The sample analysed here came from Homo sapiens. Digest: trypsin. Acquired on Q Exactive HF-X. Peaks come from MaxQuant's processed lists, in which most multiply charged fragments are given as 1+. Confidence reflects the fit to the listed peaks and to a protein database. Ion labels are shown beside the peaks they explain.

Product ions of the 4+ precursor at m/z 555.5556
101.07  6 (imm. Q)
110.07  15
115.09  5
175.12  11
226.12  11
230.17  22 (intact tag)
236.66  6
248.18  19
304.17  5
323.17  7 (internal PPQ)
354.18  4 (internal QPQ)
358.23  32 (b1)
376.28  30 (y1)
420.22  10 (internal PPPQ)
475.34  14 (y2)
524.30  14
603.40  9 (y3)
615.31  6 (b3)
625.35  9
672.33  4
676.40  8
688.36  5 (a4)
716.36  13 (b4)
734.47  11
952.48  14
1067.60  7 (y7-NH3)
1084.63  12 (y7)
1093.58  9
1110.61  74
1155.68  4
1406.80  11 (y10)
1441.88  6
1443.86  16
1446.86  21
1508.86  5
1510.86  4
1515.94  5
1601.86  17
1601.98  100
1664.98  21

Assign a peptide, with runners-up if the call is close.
{"[+229.1629]-QPC[+57.0215]TPPPQPQQQQVK[+229.1629]": "almost certain, 99%"}

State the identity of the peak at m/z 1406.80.
m/z 1406.80 is y10: the last 10 residues (PPQPQQQQVK), charge 1+.

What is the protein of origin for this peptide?
Cornifin-A (SPRR1A, P35321), residues 8 to 22.

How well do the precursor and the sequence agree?
The error is -0.1 ppm relative to the theoretical m/z of 555.5556.